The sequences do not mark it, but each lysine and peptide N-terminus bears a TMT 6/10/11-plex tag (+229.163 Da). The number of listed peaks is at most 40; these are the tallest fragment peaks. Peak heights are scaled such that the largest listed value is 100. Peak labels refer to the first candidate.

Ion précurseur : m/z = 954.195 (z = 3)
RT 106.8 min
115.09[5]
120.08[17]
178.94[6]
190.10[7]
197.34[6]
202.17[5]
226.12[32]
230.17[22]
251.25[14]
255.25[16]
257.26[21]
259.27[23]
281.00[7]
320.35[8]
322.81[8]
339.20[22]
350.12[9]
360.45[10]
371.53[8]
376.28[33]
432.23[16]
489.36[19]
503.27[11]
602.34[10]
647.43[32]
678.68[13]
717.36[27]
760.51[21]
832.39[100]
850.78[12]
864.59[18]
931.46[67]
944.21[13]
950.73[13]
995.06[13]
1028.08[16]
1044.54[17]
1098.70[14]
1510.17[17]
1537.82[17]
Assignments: F immonium = 120.08; internal-PQ = 226.12; cleaved tag = 230.17; internal-PQL = 339.20; y1 = 376.28; b2 = 432.23; y2 = 489.36; b3 = 503.27; b4 = 602.34; y4 = 647.43; b5 = 717.36; y5 = 760.51; b6 = 832.39; b7 = 931.46; b8 = 1044.54
Candidates, best first:
  SDAVDDVIVEDFLDPQLLSALK, secure, 99%
Modified residues: only the fixed ones
Molecular formula: C123[13C]8H212N26[15N]2O42
Intensity explained: 60%
Bonds covered: 11 of 21
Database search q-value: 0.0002
Organism: Pisum sativum
Neutral mass: 2859.563 Da
Residues the ladder does not order: S1-D2, V9-L17, S19-A20

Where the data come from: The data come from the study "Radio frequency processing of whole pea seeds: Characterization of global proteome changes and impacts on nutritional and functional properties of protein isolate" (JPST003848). Sample species: Lathyrus oleraceus subsp. oleraceus. Conditions of this sample: material: seed protein isolate. Digested with trypsin. MS instrument: Q Exactive.